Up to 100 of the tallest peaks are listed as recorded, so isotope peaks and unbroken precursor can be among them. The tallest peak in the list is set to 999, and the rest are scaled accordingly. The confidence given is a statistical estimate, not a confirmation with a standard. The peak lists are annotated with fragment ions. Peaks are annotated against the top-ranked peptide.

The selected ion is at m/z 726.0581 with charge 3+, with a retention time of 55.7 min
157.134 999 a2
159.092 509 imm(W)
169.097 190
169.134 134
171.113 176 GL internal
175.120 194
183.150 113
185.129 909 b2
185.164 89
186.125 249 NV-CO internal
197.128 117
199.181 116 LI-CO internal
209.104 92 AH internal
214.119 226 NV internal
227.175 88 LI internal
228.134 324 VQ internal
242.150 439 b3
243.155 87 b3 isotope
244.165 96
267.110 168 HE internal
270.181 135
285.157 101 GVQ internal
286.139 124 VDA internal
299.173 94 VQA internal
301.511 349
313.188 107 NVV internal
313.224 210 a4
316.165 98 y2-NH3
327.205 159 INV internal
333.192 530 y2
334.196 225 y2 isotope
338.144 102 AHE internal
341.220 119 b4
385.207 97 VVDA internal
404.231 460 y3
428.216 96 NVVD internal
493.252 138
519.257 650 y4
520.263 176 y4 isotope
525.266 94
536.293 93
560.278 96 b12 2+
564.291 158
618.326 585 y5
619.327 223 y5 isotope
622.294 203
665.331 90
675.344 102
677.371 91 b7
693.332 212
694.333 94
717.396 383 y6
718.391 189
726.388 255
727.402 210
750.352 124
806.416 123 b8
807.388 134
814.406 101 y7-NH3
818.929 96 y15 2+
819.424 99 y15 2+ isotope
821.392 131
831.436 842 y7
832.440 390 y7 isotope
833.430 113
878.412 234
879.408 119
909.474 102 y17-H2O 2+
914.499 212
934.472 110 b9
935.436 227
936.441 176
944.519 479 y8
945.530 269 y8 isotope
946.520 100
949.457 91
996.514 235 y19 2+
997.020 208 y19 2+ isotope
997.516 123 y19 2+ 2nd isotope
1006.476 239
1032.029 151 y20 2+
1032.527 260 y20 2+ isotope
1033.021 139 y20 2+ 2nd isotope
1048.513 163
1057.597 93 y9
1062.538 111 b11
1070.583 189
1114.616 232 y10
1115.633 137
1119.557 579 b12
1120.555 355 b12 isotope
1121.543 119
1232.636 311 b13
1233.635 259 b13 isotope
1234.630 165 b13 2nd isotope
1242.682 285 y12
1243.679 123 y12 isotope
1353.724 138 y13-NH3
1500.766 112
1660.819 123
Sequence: IAGVQAHEQGAGLINVVDAWK
Estimated confidence: 0.99
Alternatives: none in contention
Modified residues: none | Calculated mass: 2175.1437 Da | Error: +4.0 ppm | Matched intensity: 72% | Precursor neutral mass: 2175.152 Da

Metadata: The biological source of the sample is Streptomyces peucetius subsp. caesius. Proteolysis was carried out with trypsin. Instrument: Q Exactive HF, HCD.